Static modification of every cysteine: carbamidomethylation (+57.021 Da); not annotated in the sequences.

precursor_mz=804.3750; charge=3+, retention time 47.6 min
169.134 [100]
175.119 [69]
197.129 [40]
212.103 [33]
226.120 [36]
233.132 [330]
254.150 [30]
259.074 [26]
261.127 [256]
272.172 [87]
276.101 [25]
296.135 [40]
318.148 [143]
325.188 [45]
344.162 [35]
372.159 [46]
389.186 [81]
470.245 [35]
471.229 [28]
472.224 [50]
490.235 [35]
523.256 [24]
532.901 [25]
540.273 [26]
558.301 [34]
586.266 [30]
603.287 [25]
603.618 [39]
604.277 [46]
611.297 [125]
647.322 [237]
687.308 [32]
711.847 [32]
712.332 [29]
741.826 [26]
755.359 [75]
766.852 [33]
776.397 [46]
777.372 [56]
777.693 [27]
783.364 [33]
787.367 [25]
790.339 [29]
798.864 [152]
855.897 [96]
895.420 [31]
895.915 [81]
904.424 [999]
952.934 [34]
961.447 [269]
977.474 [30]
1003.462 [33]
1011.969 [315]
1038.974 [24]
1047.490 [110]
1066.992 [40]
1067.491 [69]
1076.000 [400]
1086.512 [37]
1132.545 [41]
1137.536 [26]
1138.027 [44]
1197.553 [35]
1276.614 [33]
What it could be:
- M(+15.99)LGATNPNSSEPGSLRGDYCIR (confident)
Mods: oxidation on M1; Elemental formula: C98H159N31O36S2; Calculated monoisotopic mass: 2410.1005 Da; Error: +1.1 ppm; Cleavages seen: 12 of 21; Organism: Ectocarpus siliculosus; Precursor neutral mass: 2410.103 Da
Annotated peaks: 904.42 (y16++), 1076.00 (y20++), 233.13 (a2), 1011.97 (y18++), 961.45 (y17++), 261.13 (b2), 647.32 (y11++), 318.15 (b3), 611.30 (y4), 1047.49 (y19++), 855.90 (y15++), 389.19 (b4), 895.92 (y16-NH3++), 755.36 (y13++), 1067.49 (y20-NH3++), 175.12 (y1), 472.22 (b5-H2O), 604.28 (b6), 325.19 (b4-CH4SO), 1132.55 (y21++), 197.13 (b2-CH4SO), 1066.99 (y20-H2O++), 490.24 (b5), 952.93 (y17-NH3++), 1003.46 (y18-NH3++), 212.10 (int. NP), 1276.61 (y11-NH3), 711.85 (y12++), 895.42 (y16-H2O++), 254.15 (b3-CH4SO), 586.27 (b6-H2O), 1038.97 (y19-NH3++)

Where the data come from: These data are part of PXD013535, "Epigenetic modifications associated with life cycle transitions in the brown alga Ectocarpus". Sample from Ectocarpus siliculosus. Experimental condition: strain: Ec32; material: histones from isolated nuclei; extract: acid-extracted histones, SDS-PAGE gel band, protease digest. enzyme=trypsin. Acquisition: HCD on Q Exactive HF-X.